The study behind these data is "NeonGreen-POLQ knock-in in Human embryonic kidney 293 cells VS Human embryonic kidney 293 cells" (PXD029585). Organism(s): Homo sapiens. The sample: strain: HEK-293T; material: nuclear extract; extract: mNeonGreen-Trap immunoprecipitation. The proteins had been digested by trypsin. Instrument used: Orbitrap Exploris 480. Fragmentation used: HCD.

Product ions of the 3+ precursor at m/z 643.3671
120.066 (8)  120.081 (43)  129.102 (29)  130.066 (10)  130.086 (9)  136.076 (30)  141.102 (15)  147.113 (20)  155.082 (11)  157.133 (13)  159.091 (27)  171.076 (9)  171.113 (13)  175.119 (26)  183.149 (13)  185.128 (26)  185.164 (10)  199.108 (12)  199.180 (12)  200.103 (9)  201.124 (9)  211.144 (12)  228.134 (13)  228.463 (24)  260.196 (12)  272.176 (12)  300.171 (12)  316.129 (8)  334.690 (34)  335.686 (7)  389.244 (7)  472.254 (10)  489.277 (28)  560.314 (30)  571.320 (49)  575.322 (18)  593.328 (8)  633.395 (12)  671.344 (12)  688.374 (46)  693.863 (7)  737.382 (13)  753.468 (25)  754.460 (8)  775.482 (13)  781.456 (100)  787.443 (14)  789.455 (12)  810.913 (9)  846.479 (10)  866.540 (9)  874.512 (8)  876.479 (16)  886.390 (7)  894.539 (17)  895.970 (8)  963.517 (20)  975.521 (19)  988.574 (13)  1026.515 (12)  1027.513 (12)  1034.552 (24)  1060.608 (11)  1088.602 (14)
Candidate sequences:
- SRVEVPLIASSTIWEIK: 99%
Modifications: none
Molecular formula: C88H146N22O26
Error: +0.8 ppm
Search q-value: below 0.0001
Protein match: Suppressor of tumorigenicity 7 protein (ST7, Q9NRC1)
Location: 217-233
Neutral mass: 1927.079 Da
Order not shown by the fragments: S1-E4, T12-I13
Matched peaks: 129.10: y1-H2O+, 130.09: y1-NH3+, 147.11: y1+, 159.09: immonium W, 260.20: y2+, 334.69: b6++, 389.24: y3+, 472.25: b4+, 571.32: b5+, 575.32: y4+, 781.46: b7+, 789.46: y6+, 876.48: y7+, 894.54: b8+, 963.52: y8+, 1034.55: y9+
Likely also present: TPLEELCLQIK, 2+, precursor 643.85. Ions: 199.11: b2+, 846.48: y7+, 975.52: y8+, 1027.51: b9+, 1088.60: y9+